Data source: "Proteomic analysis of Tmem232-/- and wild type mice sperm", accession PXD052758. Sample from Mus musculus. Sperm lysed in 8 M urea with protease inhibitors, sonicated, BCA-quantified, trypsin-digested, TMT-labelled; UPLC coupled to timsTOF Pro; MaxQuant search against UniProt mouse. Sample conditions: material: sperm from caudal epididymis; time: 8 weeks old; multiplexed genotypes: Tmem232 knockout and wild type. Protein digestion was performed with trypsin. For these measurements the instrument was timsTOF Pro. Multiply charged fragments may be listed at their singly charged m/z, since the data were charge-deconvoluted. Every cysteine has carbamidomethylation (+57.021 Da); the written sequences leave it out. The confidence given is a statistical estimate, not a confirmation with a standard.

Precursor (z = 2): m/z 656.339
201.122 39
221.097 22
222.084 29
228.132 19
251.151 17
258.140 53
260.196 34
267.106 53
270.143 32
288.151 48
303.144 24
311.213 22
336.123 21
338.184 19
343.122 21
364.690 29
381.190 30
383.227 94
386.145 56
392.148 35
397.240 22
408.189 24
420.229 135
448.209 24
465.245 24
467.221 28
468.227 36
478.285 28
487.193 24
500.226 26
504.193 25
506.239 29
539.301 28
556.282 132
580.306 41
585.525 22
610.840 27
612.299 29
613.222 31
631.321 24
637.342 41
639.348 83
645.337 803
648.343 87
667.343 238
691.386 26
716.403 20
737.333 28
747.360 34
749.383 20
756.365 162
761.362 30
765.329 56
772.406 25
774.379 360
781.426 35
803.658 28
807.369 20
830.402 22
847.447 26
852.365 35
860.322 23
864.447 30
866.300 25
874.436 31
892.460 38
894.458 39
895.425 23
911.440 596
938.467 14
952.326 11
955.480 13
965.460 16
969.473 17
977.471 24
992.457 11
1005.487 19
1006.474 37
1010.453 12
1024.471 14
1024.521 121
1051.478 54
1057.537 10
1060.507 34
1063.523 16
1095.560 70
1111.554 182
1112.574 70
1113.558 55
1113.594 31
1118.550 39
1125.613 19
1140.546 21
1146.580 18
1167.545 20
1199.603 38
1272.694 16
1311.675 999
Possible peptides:
* SISIHEPQCLK (firm)
Modified residues: only the fixed ones; Chemical formula: C56H94N16O18S; Monoisotopic mass: 1310.6653 Da; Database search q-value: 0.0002; Taxon: Mus musculus; Measured neutral mass: 1310.663 Da
Identified fragments: 201.122 (b2) | 251.151 (int(IH)) | 260.196 (y2) | 267.106 (int(HE)) | 270.143 (b3-H2O) | 288.151 (b3) | 338.184 (int(SIH)) | 383.227 (b4-H2O) | 420.229 (y3) | 467.221 (int(SIHE)) | 556.282 (y9²⁺) | 639.348 (a6) | 645.337 (y5) | 667.343 (b6) | 756.365 (y6-H2O) | 774.379 (y6) | 874.436 (b8-H2O) | 892.460 (b8) | 911.440 (y7) | 1024.521 (y8) | 1111.554 (y9) | 1311.675 (prec)